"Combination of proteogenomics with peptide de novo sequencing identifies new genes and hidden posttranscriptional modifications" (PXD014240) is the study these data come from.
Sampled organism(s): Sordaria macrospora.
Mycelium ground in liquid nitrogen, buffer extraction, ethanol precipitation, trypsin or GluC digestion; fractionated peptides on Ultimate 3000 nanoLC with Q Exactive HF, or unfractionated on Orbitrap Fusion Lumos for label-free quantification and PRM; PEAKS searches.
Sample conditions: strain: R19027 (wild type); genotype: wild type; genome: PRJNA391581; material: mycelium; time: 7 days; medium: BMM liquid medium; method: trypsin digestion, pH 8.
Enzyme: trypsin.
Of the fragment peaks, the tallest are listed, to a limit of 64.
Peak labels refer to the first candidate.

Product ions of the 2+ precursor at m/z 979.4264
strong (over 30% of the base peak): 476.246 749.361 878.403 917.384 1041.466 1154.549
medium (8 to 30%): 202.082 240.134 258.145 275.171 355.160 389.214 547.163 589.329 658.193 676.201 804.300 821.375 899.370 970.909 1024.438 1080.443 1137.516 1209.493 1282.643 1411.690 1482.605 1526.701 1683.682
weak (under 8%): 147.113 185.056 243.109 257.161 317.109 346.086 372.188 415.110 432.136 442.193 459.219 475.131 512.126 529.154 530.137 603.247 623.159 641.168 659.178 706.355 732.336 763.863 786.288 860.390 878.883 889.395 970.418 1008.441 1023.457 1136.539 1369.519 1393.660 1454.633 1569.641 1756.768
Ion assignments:
ion	m/z
y1 +K	147.113
y2 +Q	275.171
y3 +N	389.214
y4 +S	476.246
y5 +L	589.329
y6 +C[+57.0215]	749.361
y7 +E	878.403
y8 +Y	1041.466
y9 +I	1154.549
y10 +K	1282.643
y11 +E	1411.690
y12 +D	1526.701
y12²⁺	763.863
y13²⁺ +D	821.375
y14 +D	1756.768
y14²⁺	878.883
b2 +SN	202.082
b3 +D	317.109
b4 +D	432.136
b5 +D	547.163
b6 +E	676.201
b7 +K	804.300
b8 +I	917.384
b9 +Y	1080.443
b10 +E	1209.493
b11 +C[+57.0215]	1369.519
b12 +L	1482.605
b13 +S	1569.641
b14 +N	1683.682
y2-H2O	257.161
y2-NH3	258.145
y3-NH3	372.188
y4-NH3	459.219
y6-NH3	732.336
y7-H2O	860.390
y8-H2O	1023.457
y8-NH3	1024.438
y9-H2O	1136.539
y9-NH3	1137.516
b2-NH3	185.056
b4-NH3	415.110
b5-H2O	529.154
b5-NH3	530.137
b6-H2O	658.193
b6-NH3	659.178
b7-H2O	786.288
b8-H2O	899.370
a8	889.395
p-H2O²⁺	970.418
p-NH3²⁺	970.909
NQ internal	243.109
DDD internal	346.086
DDDE internal	475.131
Candidates:
- SNDDDEKIYEC[+57.0215]LSNQK - almost certain
Chemical formula: C79H124N22O34S
Calculated mass: 1956.8371 Da
Explained intensity: 92%
Bonds covered: 14 of 15
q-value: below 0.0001
Species: Sordaria macrospora